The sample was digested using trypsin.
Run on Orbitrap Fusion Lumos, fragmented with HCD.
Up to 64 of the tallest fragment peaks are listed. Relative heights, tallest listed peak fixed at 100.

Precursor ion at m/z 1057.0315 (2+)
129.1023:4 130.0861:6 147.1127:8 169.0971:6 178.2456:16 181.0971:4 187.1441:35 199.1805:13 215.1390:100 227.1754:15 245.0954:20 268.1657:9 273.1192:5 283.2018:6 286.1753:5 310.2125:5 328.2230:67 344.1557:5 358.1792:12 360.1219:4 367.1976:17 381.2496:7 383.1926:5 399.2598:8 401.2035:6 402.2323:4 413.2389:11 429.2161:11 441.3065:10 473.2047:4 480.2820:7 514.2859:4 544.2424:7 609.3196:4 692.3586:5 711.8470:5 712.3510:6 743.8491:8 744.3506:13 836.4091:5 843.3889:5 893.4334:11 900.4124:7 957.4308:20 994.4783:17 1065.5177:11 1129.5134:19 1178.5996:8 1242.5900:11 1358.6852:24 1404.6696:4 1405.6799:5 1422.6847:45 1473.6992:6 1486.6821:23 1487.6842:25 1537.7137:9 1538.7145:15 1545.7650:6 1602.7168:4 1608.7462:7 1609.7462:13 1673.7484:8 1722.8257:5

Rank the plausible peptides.
TLIIADPM[Oxidation]LATGGSM[Oxidation]ELGYK, secure

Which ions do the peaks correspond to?
129.1023 is y1-H2O, 130.0861 is y1-NH3, 147.1127 is y1, 187.1441 is a2, 199.1805 is internal-LI-CO, 215.1390 is b2, 227.1754 is internal-LI, 245.0954 is internal-PM[Oxidation], 268.1657 is internal-LAT-H2O, 286.1753 is internal-LAT, 310.2125 is b3-H2O, 328.2230 is b3, 358.1792 is internal-PM[Oxidation]L, 360.1219 is internal-DPM[Oxidation], 367.1976 is y3, 413.2389 is internal-IIAD, 429.2161 is internal-PM[Oxidation]LA, 441.3065 is b4, 473.2047 is internal-DPM[Oxidation]L, 480.2820 is y4, 609.3196 is y5, 692.3586 is y6-CH4SO, 711.8470 is y14-CH4SO++, 712.3510 is y14-CH4SO++ M+1, 743.8491 is y14++, 744.3506 is y14++ M+1, 836.4091 is y8-CH4SO, 843.3889 is y7, 893.4334 is y9-CH4SO, 900.4124 is y8, 957.4308 is y9, 994.4783 is y10-CH4SO, 1065.5177 is y11-CH4SO, 1129.5134 is y11, 1178.5996 is y12-CH4SO, 1242.5900 is y12, 1422.6847 is y14-CH4SO, 1486.6821 is y14, 1487.6842 is y14 M+1, 1537.7137 is y15-CH4SO, 1538.7145 is y15-CH4SO M+1, 1608.7462 is y16-CH4SO, 1609.7462 is y16-CH4SO M+1